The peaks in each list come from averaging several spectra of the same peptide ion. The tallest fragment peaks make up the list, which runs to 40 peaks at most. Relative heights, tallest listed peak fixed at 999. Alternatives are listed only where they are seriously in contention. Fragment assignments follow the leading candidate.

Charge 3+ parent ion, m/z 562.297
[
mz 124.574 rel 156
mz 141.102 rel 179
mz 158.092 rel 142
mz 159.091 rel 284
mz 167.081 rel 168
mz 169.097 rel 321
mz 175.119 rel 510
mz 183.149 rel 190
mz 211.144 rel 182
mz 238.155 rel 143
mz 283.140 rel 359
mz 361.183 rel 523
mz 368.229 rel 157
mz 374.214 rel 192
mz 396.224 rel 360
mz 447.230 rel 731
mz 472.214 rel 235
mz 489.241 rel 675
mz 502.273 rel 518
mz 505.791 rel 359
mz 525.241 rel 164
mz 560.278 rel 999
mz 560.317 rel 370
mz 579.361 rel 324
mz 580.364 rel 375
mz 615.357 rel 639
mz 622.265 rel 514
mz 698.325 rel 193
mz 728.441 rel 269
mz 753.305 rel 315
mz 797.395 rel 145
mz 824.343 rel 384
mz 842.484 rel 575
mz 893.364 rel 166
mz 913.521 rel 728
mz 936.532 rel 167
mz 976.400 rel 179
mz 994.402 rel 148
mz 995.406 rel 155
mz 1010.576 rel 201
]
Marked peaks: y1 +R = 175.119, y5 = 447.230, y6 +I = 560.317, b7 = 698.325, b8 +V = 797.395, y1-NH3 = 158.092
Peptide candidates: {"IHEFGGGVSQLIGTGGR": "90%"}
Modifications: none; Chemical formula: C73H117N23O23; Matched intensity: 16%; Cleavages seen: 5 of 16; Source protein: Uncharacterized protein YahF (yahF, P77187); Taxon: Escherichia coli; Order not fixed by the main ion series: I1-G7, S9-L11, G13-G16

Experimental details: Source organism: Escherichia coli. Dissociation method: HCD.